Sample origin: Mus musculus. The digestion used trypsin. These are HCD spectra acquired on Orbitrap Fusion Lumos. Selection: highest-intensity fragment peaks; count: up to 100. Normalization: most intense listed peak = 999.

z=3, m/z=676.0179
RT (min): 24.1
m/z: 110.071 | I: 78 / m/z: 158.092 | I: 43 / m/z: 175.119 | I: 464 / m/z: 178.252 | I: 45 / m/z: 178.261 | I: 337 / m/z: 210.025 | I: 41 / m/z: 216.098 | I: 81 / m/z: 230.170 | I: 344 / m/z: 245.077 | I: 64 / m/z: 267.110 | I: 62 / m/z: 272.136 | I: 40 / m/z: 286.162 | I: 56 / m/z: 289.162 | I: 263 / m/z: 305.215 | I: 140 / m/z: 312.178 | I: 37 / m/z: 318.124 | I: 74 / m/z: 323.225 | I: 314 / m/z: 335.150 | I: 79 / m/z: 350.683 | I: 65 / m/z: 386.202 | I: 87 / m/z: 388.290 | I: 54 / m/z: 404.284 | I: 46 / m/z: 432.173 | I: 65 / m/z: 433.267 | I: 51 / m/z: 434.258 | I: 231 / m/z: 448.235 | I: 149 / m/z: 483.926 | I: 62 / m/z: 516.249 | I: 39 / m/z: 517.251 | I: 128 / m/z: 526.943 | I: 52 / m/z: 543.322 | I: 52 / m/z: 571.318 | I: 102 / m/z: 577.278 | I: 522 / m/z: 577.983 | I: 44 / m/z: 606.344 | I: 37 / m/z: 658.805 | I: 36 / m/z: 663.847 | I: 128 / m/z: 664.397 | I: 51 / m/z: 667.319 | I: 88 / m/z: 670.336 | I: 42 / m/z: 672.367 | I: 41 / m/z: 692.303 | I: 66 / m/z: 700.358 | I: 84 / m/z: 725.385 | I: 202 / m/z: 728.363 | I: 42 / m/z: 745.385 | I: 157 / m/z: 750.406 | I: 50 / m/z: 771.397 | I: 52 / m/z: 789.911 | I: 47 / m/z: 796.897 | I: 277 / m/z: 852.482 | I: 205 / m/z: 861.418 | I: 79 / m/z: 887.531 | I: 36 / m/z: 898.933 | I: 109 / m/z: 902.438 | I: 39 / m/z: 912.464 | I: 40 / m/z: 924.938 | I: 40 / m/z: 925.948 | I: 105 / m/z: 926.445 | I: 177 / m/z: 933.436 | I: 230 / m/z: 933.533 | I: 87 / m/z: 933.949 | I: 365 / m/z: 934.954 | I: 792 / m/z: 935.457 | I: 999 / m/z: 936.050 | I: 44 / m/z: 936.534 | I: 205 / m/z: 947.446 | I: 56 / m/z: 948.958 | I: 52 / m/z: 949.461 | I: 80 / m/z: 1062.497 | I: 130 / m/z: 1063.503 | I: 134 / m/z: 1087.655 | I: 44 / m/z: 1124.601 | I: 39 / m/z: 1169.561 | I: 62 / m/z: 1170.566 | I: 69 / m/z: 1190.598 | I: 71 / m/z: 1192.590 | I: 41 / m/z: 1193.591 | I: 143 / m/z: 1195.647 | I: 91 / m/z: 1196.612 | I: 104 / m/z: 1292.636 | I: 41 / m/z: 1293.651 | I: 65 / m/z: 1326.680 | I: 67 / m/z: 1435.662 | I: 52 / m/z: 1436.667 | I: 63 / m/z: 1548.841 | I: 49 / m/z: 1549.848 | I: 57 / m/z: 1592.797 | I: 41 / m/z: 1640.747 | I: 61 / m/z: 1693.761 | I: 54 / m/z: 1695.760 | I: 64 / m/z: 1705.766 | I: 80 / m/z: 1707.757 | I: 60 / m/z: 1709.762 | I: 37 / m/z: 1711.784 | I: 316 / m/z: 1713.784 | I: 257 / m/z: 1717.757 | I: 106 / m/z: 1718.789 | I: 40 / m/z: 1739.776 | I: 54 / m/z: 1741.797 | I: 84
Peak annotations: y(1) +R at 175.119 | y(2) +C(+57.02) at 335.150 | y(3) +L at 448.235 | y(4) +E at 577.278 | y(5) +D at 692.303 | y(6) +K(+304.21) at 1124.601 | y(8) +AM at 1326.680 | y(8)^2+ at 663.847 | y(9)^2+ +E at 728.363 | y(10) +H at 1592.797 | y(10)^2+ at 796.897 | b(1) +(+304.21)-E at 434.258 | b(2) +H at 571.318 | b(2)^2+ at 286.162 | b(3) +E at 700.358 | b(3)^2+ at 350.683 | b(4) +A at 771.397 | b(4)^2+ at 386.202 | b(5) +M at 902.438 | b(7)^2+ +K(+304.21)D at 725.385 | b(8)^2+ +E at 789.911 | y(1)-NH3 at 158.092 | y(2)-NH3 at 318.124 | a(2) at 543.322 | a(3) at 672.367 | precursor-NH3^3+ at 670.336 | immonium H at 110.071 | intact tag at 305.215
Matches:
  (+304.21)-EHEAMK(+304.21)DELC(+57.02)R (99%)
Modified residues: a TMTpro tag on the N-terminus, a TMTpro tag on K6 and carbamidomethylation on C10; Theoretical neutral mass: 2025.0269 Da; Precursor error: +2.5 ppm; Bond coverage: 10 of 10